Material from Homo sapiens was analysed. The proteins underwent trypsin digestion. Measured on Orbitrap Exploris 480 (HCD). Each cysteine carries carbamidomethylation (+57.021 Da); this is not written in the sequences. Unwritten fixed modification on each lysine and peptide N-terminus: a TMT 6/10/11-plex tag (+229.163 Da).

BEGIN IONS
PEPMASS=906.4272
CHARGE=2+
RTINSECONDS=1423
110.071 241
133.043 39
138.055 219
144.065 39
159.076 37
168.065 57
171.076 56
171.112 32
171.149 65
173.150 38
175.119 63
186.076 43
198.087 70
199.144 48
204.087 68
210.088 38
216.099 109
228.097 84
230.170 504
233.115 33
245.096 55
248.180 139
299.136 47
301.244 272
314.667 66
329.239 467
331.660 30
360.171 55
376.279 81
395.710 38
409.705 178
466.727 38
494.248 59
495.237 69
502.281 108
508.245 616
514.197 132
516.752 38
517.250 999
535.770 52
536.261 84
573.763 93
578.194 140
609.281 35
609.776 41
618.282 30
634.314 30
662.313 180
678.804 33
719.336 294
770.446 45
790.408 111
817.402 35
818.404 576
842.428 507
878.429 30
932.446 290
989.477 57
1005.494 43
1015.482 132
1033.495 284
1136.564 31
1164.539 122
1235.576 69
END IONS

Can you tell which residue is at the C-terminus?
Residue: aspartate (D).

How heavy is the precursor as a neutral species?
That works out to 1810.840 Da: (m/z − 1.00728) × 2.

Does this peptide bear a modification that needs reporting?
No modification to report.

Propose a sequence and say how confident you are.
GSGACGVNTMASSAVVD (confidence 0.99)

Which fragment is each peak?
- 133.043: immonium C(cam)
- 198.087: internal-SGA-H2O
- 216.099: internal-SGA
- 230.170: tag ion
- 233.115: y2
- 502.281: b4
- 634.314: a5
- 662.313: b5
- 719.336: b6
- 790.408: a7
- 818.404: b7
- 932.446: b8
- 1005.494: a9
- 1015.482: b9-H2O
- 1033.495: b9
- 1164.539: b10
- 1235.576: b11

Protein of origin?
Cathepsin F (CTSF, Q9UBX1), residues 468 to 484.

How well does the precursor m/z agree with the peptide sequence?
m/z calculated: 906.4269. Resulting error: +0.3 ppm.

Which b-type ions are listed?
b4, b5, b6, b7, b8, b9, b10 and b11.